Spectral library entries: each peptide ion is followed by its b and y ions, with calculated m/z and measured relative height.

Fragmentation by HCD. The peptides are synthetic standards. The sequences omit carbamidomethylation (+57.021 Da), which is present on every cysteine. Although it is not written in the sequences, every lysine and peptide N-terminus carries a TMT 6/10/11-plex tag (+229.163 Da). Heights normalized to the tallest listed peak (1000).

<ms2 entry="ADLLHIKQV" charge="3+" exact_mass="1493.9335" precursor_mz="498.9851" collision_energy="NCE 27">
<mz_values>246.14 390.23 416.23 427.28 446.78 483.82 529.32 540.36 603.40 625.41 642.40 689.43 716.49 779.46 853.55</mz_values>
<intensity_values>40 1000 200 310 270 30 160 130 670 180 570 20 340 80 40</intensity_values>
<label>"y2" "b5(2+)" "b2" "y5(2+)" "b6(2+)" "y6(2+)" "b3" "y7(2+)" "y3" "b7(2+)" "b4" "b8(2+)" "y4" "b5" "y5"</label>
</ms2>

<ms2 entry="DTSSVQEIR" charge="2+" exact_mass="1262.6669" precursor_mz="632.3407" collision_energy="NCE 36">
<mz_values>175.12 288.20 345.20 446.24 533.28 620.31 719.38 818.44 847.44 919.48 976.48</mz_values>
<intensity_values>610 1000 310 110 70 290 240 60 200 100 250</intensity_values>
<label>"y1" "y2" "b1" "b2" "b3" "b4" "b5" "y7" "b6" "y8" "b7"</label>
</ms2>

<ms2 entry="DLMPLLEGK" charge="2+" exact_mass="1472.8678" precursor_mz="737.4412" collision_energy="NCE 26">
<mz_values>345.20 376.28 433.30 443.28 458.28 508.80 562.34 589.32 675.42 686.37 788.51 799.46 885.56 912.54 1016.60 1041.59 1098.61 1129.69</mz_values>
<intensity_values>270 50 360 30 330 20 190 1000 120 40 40 90 900 90 150 150 10 90</intensity_values>
<label>"b1" "y1" "y2" "y6(2+)" "b2" "y7(2+)" "y3" "b3" "y4" "b4" "y5" "b5" "y6" "b6" "y7" "b7" "b8" "y8"</label>
</ms2>

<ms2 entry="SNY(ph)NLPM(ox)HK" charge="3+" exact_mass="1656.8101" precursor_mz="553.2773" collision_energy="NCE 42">
<mz_values>257.17 317.20 330.69 376.28 379.22 431.25 513.33 660.37 674.27 757.42 788.32 901.40 998.45</mz_values>
<intensity_values>730 140 110 1000 170 540 840 50 330 60 970 250 10</intensity_values>
<label>"y2(2+)" "b1" "y3(2+)" "y1" "y4(2+)" "b2" "y2" "y3" "b3" "y4" "b4" "b5" "b6"</label>
</ms2>